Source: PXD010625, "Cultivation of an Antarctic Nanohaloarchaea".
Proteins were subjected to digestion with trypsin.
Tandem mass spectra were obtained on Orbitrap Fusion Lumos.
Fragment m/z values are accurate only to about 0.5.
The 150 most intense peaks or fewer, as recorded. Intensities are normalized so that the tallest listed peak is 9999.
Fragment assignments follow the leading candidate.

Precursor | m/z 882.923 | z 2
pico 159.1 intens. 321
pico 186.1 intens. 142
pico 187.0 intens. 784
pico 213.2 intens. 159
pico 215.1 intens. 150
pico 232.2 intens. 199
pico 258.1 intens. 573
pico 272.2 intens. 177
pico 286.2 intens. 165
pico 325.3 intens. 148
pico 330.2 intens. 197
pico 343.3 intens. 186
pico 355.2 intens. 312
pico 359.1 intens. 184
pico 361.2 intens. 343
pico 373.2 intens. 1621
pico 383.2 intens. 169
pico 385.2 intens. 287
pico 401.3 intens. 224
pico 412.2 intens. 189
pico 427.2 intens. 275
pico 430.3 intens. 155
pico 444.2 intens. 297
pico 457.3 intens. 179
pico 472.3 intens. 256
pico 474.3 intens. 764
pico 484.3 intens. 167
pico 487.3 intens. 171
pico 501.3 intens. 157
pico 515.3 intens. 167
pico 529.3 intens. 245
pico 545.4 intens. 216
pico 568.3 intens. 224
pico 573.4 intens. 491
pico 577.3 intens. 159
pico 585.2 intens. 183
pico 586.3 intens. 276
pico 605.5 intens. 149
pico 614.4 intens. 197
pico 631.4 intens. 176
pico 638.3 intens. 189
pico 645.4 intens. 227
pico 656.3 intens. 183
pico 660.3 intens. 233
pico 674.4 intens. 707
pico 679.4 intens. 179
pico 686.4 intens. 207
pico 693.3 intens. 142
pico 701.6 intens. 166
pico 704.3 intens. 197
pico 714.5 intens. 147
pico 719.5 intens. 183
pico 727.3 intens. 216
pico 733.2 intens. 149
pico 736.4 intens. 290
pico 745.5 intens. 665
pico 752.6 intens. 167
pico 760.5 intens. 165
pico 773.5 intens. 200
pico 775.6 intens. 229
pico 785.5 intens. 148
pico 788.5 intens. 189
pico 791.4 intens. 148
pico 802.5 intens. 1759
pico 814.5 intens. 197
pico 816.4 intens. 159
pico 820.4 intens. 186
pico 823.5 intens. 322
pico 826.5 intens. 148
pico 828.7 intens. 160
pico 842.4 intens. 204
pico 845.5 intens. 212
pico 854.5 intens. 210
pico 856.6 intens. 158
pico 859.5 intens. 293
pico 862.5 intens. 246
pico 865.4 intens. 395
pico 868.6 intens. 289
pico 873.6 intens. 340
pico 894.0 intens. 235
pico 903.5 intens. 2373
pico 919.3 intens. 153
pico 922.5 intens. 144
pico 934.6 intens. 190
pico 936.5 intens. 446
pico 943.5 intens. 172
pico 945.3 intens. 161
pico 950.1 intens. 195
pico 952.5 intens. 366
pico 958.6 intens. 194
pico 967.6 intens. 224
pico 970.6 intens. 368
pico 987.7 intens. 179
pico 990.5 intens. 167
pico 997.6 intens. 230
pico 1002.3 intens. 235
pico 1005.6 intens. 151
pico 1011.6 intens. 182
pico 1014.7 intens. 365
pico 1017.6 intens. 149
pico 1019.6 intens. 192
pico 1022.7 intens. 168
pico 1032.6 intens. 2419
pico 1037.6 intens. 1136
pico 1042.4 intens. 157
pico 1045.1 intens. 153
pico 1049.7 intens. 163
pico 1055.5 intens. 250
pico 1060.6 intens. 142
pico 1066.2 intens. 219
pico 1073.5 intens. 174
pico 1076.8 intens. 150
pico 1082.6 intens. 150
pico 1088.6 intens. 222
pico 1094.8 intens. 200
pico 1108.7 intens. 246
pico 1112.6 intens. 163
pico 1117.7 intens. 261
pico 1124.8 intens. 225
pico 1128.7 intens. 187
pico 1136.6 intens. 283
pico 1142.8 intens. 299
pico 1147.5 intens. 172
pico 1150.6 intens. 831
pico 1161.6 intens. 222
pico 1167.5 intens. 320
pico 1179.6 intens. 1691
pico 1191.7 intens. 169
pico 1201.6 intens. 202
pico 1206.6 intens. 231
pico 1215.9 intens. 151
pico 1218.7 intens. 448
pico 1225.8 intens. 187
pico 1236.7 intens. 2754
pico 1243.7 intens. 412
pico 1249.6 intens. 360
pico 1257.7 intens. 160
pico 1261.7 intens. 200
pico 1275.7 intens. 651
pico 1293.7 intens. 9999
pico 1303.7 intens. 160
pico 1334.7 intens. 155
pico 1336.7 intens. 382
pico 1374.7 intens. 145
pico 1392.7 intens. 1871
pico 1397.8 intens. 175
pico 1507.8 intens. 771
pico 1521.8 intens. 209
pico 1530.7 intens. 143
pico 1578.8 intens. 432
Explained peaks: y2 (361.2), y3 (474.3), y4 (573.4), y5 (674.4), y6 (745.5), y7 (802.5), y8 (903.5), y9 (1032.6), y10 (1179.6), y11 (1236.7), y12 (1293.7), y13 (1392.7), y14 (1507.8), y15 (1578.8), b2 (187.0), b3 (258.1), b4 (373.2), b5 (472.3), b6 (529.3), b7 (586.3), b9 (862.5), y9-H2O (1014.7), y10-H2O (1161.6), y11-H2O (1218.7), y12-H2O (1275.7), b4-H2O (355.2), b7-H2O (568.3), a2 (159.1), a5 (444.2)
Likeliest peptide: DAADVGGFETGATVLE(+57.02)R (tentative)
Precursor neutral mass: 1763.831 Da